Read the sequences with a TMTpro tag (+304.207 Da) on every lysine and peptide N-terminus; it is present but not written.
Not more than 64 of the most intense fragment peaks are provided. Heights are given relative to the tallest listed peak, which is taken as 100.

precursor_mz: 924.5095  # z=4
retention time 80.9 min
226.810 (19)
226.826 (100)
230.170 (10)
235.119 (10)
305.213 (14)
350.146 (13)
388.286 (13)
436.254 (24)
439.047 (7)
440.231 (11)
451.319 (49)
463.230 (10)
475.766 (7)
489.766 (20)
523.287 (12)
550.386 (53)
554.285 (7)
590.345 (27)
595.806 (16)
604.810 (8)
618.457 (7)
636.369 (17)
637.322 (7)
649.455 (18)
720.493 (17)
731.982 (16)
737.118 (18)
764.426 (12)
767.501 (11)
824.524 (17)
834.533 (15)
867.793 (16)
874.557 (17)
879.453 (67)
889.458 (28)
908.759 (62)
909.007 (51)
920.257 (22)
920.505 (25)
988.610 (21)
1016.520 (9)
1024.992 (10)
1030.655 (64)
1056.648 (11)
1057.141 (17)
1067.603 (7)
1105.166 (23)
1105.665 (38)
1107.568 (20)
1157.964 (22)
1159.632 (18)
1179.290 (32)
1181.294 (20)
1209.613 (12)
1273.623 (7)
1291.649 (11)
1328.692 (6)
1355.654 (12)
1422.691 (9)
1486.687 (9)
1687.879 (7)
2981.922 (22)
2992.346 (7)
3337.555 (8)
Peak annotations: {"451.32": "y1 +K", "550.39": "y2 +V", "649.46": "y3 +V", "720.49": "y4 +A", "834.53": "y5 +N", "1030.66": "y7 +PV", "731.98": "y8^2 +K", "767.50": "y9^2 +A", "824.52": "y10^2 +N", "1056.65": "y14^2", "1105.17": "y15^2 +P", "737.12": "y15^3", "436.25": "b1 +M", "523.29": "b2 +S", "636.37": "b3 +L", "764.43": "b4 +Q", "879.45": "b5 +D", "1107.57": "b7 +VE", "1355.65": "b9 +TM(ox)", "1486.69": "b10 +M", "1291.65": "b9-CH4SO", "1422.69": "b10-CH4SO", "920.26": "p-NH3^4", "350.15": "internal-PHD", "463.23": "internal-PHDL", "305.21": "intact tag", "920.51": "p-NH3^4 M+1", "1057.14": "y14^2 M+1", "1105.67": "y15^2 M+1"}
Rank 1: MSLQDVETM(ox)MPHDLVNAKPVNAVVK
Confidence in the match: 0.80
Competing matches: MSLQDVETMM(ox)PHDLVNAKPVNAVVK [0.15]
From protein: DNA-directed RNA polymerase subunit beta (rpoB, Q6MJ09)
Protein positions: 502-526

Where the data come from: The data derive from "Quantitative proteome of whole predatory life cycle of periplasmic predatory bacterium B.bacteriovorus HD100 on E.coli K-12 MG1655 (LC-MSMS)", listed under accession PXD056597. The sample is from Bdellovibrio bacteriovorus HD100. The sample: strain: HD100 and K-12 MG1655; material: cell pellet; genotype: wild type; medium: Ca/HEPES buffer. Protein digestion was performed with trypsin. The spectra were recorded on Orbitrap Fusion Lumos.